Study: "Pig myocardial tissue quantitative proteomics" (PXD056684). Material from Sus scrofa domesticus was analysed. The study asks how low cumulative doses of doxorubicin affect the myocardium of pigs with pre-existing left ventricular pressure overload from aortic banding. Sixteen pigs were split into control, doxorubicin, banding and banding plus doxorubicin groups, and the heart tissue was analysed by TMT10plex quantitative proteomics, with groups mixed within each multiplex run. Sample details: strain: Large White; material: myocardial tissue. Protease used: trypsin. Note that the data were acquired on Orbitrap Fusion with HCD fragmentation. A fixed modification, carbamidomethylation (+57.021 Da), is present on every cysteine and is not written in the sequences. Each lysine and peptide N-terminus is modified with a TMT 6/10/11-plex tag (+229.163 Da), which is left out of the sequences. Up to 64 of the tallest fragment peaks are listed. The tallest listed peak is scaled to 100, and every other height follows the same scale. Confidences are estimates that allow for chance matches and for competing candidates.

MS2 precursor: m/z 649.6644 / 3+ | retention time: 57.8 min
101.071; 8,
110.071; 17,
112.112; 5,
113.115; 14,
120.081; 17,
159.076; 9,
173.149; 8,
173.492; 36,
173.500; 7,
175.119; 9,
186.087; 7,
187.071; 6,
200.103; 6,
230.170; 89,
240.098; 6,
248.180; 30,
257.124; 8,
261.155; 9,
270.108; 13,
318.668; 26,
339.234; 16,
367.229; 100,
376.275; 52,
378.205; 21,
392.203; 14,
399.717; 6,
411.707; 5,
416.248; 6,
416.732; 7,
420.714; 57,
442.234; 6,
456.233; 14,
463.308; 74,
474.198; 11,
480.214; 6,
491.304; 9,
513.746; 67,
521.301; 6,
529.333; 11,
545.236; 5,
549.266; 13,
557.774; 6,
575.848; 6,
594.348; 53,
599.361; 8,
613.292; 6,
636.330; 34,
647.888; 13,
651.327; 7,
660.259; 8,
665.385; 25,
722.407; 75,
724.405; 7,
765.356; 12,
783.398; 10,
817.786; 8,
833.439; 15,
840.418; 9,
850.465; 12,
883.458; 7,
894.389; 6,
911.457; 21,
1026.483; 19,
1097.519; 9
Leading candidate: HPGDFGADAQGAMSK
P(correct): 99%
Calculated monoisotopic mass: 1945.9722 Da
Mass error: -0.4 ppm
Observed mass: 1945.971 Da
Stretches of unproven order: P2-G3
Assigned peaks: b1 at 367.229, whole tag at 230.170, y5 at 722.407, y2 at 463.308, b8(2+) at 513.746, b6(2+) at 420.714, y3 at 594.348, y1 at 376.275, b4 at 636.330, b4(2+) at 318.668, y4 at 665.385, b7 at 911.457, b8 at 1026.483, imm. H at 110.071, imm. F at 120.081, a1 at 339.234, y6-NH3 at 833.439, b5(2+) at 392.203, b7(2+) at 456.233, b9(2+) at 549.266, internal PGD at 270.108, y6 at 850.465, internal PGDFG at 474.198, b5 at 783.398, b6 at 840.418, b3(2+) at 261.155, b9 at 1097.519, internal AD-CO at 159.076, imm. Q at 101.071, internal AQG at 257.124, internal QG at 186.087, y6-H2O(2+) at 416.732, a7 at 883.458, b10(2+) at 613.292, b3 at 521.301, internal AD at 187.071, internal AQ at 200.103, internal PGDFGA at 545.236, b6-H2O(2+) at 411.707